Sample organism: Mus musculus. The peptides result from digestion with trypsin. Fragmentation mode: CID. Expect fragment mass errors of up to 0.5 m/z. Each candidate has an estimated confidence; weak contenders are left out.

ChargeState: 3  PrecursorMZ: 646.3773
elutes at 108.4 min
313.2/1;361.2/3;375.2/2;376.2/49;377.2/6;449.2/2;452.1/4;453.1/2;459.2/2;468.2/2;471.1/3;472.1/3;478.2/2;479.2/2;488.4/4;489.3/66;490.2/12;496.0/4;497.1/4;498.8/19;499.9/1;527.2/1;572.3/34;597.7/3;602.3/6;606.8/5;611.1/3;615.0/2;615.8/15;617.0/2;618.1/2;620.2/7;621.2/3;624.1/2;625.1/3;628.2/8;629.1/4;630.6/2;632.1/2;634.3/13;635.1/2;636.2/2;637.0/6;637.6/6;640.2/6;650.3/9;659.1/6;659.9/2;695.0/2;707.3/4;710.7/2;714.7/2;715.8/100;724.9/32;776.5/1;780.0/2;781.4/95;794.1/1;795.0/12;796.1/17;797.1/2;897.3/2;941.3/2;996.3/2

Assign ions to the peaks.
- 376.2: y1
- 489.3: y2
- 707.3: y4
- 449.2: b7 2+
- 498.8: b8 2+
- 572.3: b9 2+
- 615.8: b10 2+
- 724.9: b12 2+
- 781.4: b13 2+
- 602.3: y3-H2O
- 650.3: b11-H2O 2+
- 715.8: b12-H2O 2+
- 377.2: y1 13C
- 490.2: y2 13C

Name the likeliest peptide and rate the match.
[+229.1629]-SAAPLLDVFSSMLK[+229.1629]
Chance of being right: 99%

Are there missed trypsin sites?
Zero.

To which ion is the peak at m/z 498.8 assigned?
The peak at m/z 498.8 is b8 2+: the first 8 residues (SAAPLLDV), charge 2+.